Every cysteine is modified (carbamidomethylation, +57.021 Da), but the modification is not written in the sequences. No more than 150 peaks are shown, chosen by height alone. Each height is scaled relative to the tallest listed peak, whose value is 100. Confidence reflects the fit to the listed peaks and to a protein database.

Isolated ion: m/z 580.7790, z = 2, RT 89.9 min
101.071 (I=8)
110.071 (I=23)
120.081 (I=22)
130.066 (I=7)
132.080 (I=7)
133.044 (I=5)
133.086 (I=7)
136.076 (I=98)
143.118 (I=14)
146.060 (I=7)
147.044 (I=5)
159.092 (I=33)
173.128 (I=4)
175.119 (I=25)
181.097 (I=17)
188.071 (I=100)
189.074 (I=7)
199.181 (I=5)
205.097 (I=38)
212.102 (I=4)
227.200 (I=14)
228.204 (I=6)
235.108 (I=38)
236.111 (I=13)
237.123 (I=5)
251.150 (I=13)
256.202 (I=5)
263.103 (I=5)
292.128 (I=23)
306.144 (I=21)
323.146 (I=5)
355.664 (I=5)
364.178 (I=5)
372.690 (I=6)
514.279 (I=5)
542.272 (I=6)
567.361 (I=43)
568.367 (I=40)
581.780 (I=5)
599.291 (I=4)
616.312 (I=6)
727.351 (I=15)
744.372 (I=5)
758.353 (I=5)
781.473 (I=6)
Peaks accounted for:
* 136.076 = immonium Y
* 205.097 = y1
* 159.092 = immonium W
* 292.128 = b2
* 110.071 = immonium H
* 306.144 = y2
* 727.351 = b6
* 251.150 = internal LH
* 101.071 = immonium Q
* 542.272 = b4
* 364.178 = b6++
* 323.146 = internal HGQ
* 355.664 = b6-NH3++
* 514.279 = a4
* 599.291 = b5
Possible identities:
  YQLHGQQTW - almost certain
Formula: C53H73N15O15 | Error: +2.1 ppm | Explained intensity: 41% | Cleavages seen: 6 of 8 | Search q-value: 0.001 | Species: Canis lupus | Precursor neutral mass: 1159.543 Da | Specificity: one end was not made by the enzyme

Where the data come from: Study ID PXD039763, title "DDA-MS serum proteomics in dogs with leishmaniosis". The biological source of the sample is Canis lupus familiaris. Conditions of this sample: material: serum; extract: SCX elution 100 mM NH4HCO3. The digestion used trypsin. The mass spectrometer was Q Exactive.